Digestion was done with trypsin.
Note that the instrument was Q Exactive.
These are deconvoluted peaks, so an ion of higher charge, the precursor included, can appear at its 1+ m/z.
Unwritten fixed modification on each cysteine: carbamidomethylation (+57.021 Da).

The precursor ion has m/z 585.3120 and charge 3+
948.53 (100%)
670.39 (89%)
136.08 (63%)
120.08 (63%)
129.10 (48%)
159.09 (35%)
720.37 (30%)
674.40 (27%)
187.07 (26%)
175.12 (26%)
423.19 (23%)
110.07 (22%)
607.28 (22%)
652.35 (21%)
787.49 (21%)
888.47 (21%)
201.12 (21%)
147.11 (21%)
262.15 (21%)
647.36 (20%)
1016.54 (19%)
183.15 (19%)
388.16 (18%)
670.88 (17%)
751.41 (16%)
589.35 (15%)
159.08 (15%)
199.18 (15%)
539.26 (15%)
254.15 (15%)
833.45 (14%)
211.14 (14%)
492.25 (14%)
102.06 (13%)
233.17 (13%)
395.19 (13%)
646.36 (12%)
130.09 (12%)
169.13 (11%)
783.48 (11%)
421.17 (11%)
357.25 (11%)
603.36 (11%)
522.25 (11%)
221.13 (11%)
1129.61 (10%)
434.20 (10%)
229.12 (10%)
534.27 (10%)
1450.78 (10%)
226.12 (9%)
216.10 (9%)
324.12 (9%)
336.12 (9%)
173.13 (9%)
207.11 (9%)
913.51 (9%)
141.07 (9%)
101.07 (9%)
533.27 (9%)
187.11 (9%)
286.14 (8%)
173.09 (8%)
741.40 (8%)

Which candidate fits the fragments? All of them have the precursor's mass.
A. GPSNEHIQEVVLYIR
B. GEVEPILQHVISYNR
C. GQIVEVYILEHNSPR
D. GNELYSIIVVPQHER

Answer: B

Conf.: almost certain
Peak annotations: {"immonium Q": 101.07, "immonium E": 102.06, "immonium H": 110.07, "immonium Y": 136.08, "a2": 159.08, "y1": 175.12, "b2": 187.07, "b3": 286.14, "y4": 539.26, "internal-PILQH": 589.35, "y5": 652.35, "y6": 751.41, "y7": 888.47, "y8": 1016.54, "y9": 1129.61, "y12-H2O": 1450.78}